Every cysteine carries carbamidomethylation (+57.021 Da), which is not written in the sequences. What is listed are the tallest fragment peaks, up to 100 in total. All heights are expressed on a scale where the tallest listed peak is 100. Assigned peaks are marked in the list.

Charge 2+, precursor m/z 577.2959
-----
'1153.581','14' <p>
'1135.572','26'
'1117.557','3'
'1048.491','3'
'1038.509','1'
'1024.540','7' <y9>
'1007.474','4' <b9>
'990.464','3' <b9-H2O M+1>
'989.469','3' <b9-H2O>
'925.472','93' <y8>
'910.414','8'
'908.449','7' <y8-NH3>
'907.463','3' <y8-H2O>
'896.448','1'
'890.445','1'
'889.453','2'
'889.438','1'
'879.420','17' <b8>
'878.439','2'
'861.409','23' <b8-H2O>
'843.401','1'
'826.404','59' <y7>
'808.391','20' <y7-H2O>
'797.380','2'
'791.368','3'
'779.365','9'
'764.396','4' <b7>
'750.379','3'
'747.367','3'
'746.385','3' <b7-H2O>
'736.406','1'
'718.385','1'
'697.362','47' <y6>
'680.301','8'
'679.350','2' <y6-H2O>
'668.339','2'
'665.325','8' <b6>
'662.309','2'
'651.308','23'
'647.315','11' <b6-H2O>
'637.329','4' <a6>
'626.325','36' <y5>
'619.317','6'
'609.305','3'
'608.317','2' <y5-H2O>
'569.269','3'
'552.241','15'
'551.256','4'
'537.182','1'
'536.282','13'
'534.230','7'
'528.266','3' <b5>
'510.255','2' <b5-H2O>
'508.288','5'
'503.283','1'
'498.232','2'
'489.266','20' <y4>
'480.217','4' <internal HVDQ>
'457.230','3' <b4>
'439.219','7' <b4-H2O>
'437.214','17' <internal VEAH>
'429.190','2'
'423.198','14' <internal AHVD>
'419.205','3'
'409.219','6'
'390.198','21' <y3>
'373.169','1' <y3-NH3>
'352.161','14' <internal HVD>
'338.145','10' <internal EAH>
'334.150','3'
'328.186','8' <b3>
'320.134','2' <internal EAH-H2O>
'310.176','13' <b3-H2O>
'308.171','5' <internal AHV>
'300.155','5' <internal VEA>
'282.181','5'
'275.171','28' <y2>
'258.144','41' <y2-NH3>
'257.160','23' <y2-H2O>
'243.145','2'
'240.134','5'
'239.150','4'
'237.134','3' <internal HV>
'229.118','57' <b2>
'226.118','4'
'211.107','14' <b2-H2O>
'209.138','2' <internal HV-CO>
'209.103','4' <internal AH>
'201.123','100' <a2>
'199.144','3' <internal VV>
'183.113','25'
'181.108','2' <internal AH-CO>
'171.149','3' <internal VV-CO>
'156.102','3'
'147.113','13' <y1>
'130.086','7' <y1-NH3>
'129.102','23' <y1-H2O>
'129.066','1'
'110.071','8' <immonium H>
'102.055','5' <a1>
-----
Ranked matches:
#1 EVVEAHVDQK, almost certain
PTMs: none
Calculated mass: 1152.5775 Da
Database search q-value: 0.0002

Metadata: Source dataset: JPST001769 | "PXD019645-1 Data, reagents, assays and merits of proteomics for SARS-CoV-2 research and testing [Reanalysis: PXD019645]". Proteins were cut into peptides with trypsin. The data come from Orbitrap Fusion Lumos.